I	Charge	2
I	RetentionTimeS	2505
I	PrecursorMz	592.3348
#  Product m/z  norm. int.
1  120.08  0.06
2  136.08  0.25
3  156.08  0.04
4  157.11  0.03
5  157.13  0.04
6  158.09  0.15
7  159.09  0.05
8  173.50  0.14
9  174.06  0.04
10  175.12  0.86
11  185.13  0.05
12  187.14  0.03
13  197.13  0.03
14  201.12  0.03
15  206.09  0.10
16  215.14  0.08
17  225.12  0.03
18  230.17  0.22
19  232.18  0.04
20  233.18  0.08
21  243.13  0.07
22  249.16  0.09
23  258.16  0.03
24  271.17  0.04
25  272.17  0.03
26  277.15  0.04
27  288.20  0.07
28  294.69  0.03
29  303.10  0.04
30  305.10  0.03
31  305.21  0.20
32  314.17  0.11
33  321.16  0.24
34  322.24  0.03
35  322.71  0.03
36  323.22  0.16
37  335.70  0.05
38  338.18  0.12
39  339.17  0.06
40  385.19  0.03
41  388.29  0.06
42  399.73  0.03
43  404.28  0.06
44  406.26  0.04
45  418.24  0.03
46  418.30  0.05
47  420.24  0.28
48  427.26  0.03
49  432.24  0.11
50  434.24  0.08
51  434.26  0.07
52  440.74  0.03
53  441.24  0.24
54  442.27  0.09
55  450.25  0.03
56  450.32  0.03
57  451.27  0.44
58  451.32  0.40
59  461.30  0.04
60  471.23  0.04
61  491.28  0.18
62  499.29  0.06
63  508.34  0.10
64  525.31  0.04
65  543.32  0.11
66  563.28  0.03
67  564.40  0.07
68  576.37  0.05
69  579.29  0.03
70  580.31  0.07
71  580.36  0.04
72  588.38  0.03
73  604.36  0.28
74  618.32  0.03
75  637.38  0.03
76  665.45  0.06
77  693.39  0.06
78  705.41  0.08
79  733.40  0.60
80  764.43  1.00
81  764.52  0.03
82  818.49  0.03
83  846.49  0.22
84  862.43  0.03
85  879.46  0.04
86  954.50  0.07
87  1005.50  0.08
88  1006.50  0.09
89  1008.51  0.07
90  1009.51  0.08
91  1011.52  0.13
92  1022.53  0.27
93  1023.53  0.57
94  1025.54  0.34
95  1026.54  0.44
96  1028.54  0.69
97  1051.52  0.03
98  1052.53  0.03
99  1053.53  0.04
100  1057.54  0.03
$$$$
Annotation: y6 at 764.43, y1 at 175.12, b4 at 733.40, y3 at 451.27, b3 at 604.36, b1 at 420.24, imm(Y) at 136.08, y2-NH3 at 321.16, b5 at 846.49, intact tag at 305.21, b2 at 491.28, y1-NH3 at 158.09, y2 at 338.18, internal ALE at 314.17, internal LY-CO at 249.16, internal LE-CO at 215.14, a4 at 705.41, y3-NH3 at 434.24, internal LE at 243.13, y4 at 580.31, y5 at 693.39, a3 at 576.37, internal AL at 185.13, internal AL-CO at 157.13, internal LY at 277.15, y4-NH3 at 563.28, y1-H2O at 157.11, internal ALEL at 427.26, a5 at 818.49, internal LE-H2O at 225.12
Top hit: [+304.2071]-DALELYR, probability 0.60; [+304.2071]-DAIELYR, probability 0.40
These differ only by I and L, which have the same mass.

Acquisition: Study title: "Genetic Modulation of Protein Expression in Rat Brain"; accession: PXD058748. This one is from Rattus norvegicus. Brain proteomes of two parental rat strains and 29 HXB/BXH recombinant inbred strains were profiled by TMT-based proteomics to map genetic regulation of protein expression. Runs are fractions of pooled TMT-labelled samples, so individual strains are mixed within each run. Sample conditions: material: whole brain. Enzyme used for proteolysis: trypsin. Tandem mass spectra were obtained on Orbitrap Fusion by means of HCD fragmentation.